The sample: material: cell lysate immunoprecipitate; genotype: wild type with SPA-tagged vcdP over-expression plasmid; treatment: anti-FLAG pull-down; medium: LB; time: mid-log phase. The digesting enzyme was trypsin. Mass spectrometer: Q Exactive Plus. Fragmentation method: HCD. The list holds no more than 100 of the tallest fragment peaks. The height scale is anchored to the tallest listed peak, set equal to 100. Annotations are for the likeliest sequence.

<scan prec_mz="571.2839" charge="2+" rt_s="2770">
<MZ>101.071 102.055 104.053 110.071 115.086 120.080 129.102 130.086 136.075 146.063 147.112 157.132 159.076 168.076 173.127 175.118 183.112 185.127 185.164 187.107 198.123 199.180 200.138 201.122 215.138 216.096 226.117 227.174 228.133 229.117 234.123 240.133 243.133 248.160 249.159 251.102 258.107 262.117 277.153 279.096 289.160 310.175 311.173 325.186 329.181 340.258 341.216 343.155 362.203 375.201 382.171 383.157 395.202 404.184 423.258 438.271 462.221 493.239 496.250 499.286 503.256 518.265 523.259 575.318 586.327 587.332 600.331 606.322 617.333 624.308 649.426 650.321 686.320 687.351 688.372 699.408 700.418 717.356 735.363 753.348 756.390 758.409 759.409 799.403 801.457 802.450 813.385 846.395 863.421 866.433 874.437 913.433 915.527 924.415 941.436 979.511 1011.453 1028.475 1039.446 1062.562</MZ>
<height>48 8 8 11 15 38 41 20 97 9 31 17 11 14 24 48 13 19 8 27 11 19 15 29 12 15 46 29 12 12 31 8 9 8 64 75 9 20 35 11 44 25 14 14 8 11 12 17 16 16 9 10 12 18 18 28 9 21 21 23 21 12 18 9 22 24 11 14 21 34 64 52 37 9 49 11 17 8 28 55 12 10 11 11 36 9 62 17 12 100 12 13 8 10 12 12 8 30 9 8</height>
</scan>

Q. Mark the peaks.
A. 175.118 (y1); 289.160 (y2); 404.184 (y3); 503.256 (y4); 650.321 (y5); 813.385 (y6); 941.436 (y7); 1028.475 (y8); 201.122 (b2); 329.181 (b3); 924.415 (y7-NH3); 462.221 (y7-H2O^2+); 1011.453 (y8-NH3); 183.112 (b2-H2O); 311.173 (b3-H2O); 173.127 (a2); 101.071 (imm Q); 120.080 (imm F); 136.075 (imm Y)

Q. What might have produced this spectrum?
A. LSQYFVDNR
Estimated confidence: near certain, 99%
Other candidates: none close

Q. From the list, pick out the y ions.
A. y1, y2, y3, y4, y5, y6, y7 and y8.

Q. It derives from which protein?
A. Ribosomal-protein-alanine acetyltransferase (VC_1309, Q9KSE8), residues 30 to 38.

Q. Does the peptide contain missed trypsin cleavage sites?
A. None were missed.